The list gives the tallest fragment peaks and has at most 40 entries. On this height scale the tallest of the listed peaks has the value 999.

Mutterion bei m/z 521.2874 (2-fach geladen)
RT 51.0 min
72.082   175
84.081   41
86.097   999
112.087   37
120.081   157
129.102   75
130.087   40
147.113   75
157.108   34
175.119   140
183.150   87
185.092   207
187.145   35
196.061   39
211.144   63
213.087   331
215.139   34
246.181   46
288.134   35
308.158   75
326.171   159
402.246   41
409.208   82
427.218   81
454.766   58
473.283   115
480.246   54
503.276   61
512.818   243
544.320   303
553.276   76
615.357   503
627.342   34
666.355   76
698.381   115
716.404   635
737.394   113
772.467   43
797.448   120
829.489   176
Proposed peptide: DPLTAAALNR (99%)
Modified residues: none | Formula: C44H76N14O15 | Theoretical neutral mass: 1040.5615 Da | Precursor mass error: -1.2 ppm | Share of listed intensity explained: 73% | Cleavages seen: 7 of 9 | Observed mass: 1040.560 Da | Stretches of unproven order: D1-P2, L8-N9
Assignments:
* 86.10 = L/I immonium
* 112.09 = R-NH3 immonium
* 157.11 = y1-H2O
* 175.12 = y1
* 183.15 = internal PL-CO
* 185.09 = a2
* 187.15 = internal LT-CO
* 211.14 = internal PL
* 213.09 = b2
* 215.14 = internal LT
* 308.16 = b3-H2O
* 326.17 = b3
* 402.25 = y3
* 409.21 = b4-H2O
* 427.22 = b4
* 454.77 = y9-H2O++
* 473.28 = y4
* 480.25 = b5-H2O
* 544.32 = y5
* 615.36 = y6
* 716.40 = y7
* 829.49 = y8

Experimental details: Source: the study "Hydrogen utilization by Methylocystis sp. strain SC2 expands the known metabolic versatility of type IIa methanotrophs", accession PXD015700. Sample origin: Methylocystis hydrogenophila. Experimental condition: strain: SC2; material: cells. The protease here was trypsin. MS instrument: Q Exactive.